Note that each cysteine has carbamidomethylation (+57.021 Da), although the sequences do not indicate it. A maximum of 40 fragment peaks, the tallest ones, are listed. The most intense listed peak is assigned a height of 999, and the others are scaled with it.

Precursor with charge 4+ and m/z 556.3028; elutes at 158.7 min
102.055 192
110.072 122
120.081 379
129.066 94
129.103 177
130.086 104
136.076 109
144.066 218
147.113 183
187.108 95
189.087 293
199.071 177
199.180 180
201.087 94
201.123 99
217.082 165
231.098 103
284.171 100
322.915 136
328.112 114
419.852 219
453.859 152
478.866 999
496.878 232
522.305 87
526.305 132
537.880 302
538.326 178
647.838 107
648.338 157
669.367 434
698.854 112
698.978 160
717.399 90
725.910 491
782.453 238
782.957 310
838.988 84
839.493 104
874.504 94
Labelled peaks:
147.113 y1
284.171 y2
669.367 y11^2+
725.910 y12^2+
782.453 y13^2+
838.988 y14^2+
874.504 y15^2+
217.082 b2
129.103 y1-H2O
130.086 y1-NH3
717.399 y12-NH3^2+
199.071 b2-H2O
328.112 b3-H2O
189.087 a2
102.055 E immonium
110.072 H immonium
782.957 y13^2+ isotope
839.493 y14^2+ isotope
Candidate: DTEEALLINLRDSQVLQHK 90%
Calculated monoisotopic mass: 2221.1703 Da
Share of listed intensity explained: 44%
Bonds covered: 8 of 18
Measured neutral mass: 2221.182 Da
Residues the ladder does not order: D1-T2, N9-Q17

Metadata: The sample analysed here came from Homo sapiens. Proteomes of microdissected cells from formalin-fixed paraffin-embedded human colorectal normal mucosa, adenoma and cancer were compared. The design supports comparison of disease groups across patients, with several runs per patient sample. Conditions of this sample: material: colorectal tissue, microdissected cells (FFPE); clinical group: cancer. Digestion: trypsin. Fragmentation was done with HCD.